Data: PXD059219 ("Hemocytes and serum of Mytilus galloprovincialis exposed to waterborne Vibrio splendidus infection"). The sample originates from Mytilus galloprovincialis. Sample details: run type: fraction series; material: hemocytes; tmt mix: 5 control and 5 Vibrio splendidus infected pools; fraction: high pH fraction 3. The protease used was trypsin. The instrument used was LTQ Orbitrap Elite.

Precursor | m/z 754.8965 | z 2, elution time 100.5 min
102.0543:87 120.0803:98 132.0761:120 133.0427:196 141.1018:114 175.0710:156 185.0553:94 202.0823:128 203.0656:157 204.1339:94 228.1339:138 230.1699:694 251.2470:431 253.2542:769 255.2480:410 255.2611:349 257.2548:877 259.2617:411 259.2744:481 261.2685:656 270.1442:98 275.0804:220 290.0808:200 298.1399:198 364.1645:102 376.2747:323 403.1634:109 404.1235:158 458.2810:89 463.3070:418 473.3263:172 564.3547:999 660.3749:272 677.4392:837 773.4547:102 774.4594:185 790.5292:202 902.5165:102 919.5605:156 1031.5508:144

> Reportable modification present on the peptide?
Yes, the peptide has carbamidomethylation on C5 and a TMT 6/10/11-plex tag on K11.

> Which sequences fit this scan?
1. DSLNC[+57.0215]EIITSK[+229.1629]	0.99

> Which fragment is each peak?
376.2747 -> y1, 463.3070 -> y2, 564.3547 -> y3, 677.4392 -> y4, 790.5292 -> y5, 919.5605 -> y6, 203.0656 -> b2, 185.0553 -> b2-H2O, 298.1399 -> b3-H2O, 175.0710 -> a2, 403.1634 -> int C[+57.0215]EI, 404.1235 -> int NC[+57.0215]E, 102.0543 -> Imm-E, 133.0427 -> Imm-C(cam), 230.1699 -> whole tag

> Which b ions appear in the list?
b2.

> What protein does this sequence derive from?
Adenylyl cyclase-associated protein (MGAL_10B040903, A0A8B6D2D4), residues 337 to 347.

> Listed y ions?
y1, y2, y3, y4, y5 and y6.

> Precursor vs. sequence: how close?
Calculated m/z 754.8950 implies an error of +2.0 ppm.